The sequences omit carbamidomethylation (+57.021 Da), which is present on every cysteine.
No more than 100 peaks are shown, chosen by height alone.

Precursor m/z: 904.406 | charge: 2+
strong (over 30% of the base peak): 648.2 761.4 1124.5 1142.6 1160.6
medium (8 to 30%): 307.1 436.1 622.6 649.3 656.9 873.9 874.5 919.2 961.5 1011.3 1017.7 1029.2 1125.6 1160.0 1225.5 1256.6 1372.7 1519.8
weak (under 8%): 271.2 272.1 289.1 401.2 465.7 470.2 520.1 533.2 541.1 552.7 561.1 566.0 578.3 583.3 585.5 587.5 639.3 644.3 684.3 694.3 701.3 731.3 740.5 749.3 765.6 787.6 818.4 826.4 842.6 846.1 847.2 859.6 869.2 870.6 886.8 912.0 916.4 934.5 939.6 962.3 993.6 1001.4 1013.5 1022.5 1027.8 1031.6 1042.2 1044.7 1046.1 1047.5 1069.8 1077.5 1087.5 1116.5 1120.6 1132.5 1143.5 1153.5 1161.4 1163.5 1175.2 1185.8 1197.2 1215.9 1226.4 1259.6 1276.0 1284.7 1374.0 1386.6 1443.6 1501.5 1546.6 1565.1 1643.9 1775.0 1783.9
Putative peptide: CQFFTYSLLPEDCK
Chance of being right: 0.99
Molecular formula: C81H118N18O25S2 | Matched intensity: 55% | Bond coverage: 10 of 13 | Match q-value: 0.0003 | Protein match: Plasma kallikrein (KLKB1, P03952) | Order not shown by the fragments: C1-Q2, P10-E11, C13-K14
Fragment annotation: 271.2: b2-18; 307.1: y2; 436.1: b3; 533.2: y4-18; 583.3: b4; 648.2: y5; 649.3: y5 iso1; 684.3: b5; 761.4: y6; 874.5: y7; 916.4: b7-18; 934.5: b7; 961.5: y8; 1047.5: b8; 1124.5: y9; 1125.6: y9 iso1; 1142.6: b9-18; 1160.6: b9; 1161.4: b9 iso1; 1225.5: y10; 1226.4: y10 iso1; 1372.7: y11; 1386.6: b11; 1519.8: y12

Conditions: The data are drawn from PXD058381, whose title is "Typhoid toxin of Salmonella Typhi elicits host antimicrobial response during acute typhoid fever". Material from Homo sapiens was analysed. Conditions of this sample: material: blood plasma, immunodepleted of 14 abundant proteins. The proteins underwent trypsin digestion. Precursors were fragmented using CID; instrument: LTQ Orbitrap Elite. Fragments were measured at unit resolution, so match them within 0.5 m/z.